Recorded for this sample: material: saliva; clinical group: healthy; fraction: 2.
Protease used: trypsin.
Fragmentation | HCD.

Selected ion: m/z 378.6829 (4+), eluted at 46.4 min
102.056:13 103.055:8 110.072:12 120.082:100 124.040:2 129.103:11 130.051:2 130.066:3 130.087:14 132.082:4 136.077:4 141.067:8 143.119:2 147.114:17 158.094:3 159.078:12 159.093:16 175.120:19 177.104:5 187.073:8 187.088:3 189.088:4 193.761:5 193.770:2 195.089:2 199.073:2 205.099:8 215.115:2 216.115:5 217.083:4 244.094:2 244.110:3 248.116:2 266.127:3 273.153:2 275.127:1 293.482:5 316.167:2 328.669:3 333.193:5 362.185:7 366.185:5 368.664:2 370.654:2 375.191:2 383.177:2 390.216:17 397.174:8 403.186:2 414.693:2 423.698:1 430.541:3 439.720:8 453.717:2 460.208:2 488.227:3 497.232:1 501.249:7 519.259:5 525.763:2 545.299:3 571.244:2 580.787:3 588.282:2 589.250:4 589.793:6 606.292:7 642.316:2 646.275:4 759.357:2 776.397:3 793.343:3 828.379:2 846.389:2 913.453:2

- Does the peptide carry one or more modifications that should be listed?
  The answer is yes: deamidation on Q3.

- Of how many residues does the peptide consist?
  The peptide has 14 residues.

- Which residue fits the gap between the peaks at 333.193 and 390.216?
  The two peaks differ by 57.023; this matches glycine (G), residue mass 57.021.

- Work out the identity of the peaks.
  102.056 Imm-E
110.072 Imm-H
120.082 Imm-F
129.103 y1-H2O
130.087 y1-NH3
147.114 y1
159.078 int. GQ[+0.9840]-CO
159.093 Imm-W
177.104 a2
187.073 int. GQ[+0.9840]
187.088 b2-H2O
189.088 int. SE-CO
195.089 int. HG
199.073 int. SE-H2O
205.099 b2
216.115 int. GW-CO
217.083 int. SE
244.094 int. GQ[+0.9840]G
244.110 int. GW
266.127 int. GAH
275.127 int. HH
316.167 y2-NH3
333.193 y2
368.664 b7(2+)
390.216 y3
397.174 b8(2+)
403.186 int. GAHH
453.717 b9(2+)
488.227 b10-H2O(2+)
497.232 b10(2+)
501.249 y4-H2O
519.259 y4
525.763 y9(2+)
580.787 y11-H2O(2+)
588.282 y5-H2O
589.793 y11(2+)
606.292 y5
776.397 y7
793.343 b8
913.453 y8

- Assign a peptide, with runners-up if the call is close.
  1) FGQ[+0.9840]GAHHGLSEGWK: 99%

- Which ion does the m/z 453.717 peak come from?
  m/z: 453.717 | Ion: b9(2+) | Description: the first 9 residues (FGQGAHHGL), charge 2+

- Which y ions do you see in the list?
  y1, y2, y3, y4, y5, y7, y8, y9 and y11.

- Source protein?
  Suprabasin (SBSN, Q6UWP8), residues 206 to 219.